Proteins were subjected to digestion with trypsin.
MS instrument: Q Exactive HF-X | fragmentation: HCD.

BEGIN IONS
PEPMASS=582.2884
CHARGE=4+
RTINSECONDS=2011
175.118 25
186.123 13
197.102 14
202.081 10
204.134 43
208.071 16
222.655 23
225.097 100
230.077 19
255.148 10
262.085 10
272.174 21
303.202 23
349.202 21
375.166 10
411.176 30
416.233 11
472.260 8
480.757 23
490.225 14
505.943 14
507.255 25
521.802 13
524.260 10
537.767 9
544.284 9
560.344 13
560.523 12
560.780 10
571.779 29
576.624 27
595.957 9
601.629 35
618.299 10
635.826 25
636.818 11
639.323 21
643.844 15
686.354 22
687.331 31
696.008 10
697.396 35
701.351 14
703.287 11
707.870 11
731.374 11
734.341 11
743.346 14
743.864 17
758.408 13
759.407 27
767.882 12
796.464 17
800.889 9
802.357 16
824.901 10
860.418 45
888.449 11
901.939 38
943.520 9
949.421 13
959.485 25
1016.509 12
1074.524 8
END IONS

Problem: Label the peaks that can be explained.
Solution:
175.118 y1
222.655 y3^2+
507.255 y9^2+
571.779 y10^2+
635.826 y11^2+
686.354 y12^2+
767.882 y13^2+
824.901 y14^2+
901.939 y16^2+
601.629 y16^3+
639.323 y17^3+
701.351 y18^3+
225.097 b2
411.176 b3
524.260 b4
197.102 a2
375.166 PNY internal

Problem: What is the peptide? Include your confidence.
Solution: SHWLGPNYTKEGPEGNDIRR - almost certain
Probably mixed in: RANEFLEVGK [z=2] - y2 204.134, y3 303.202, b5 618.299, b7 860.418, b8 959.485, b9 1016.509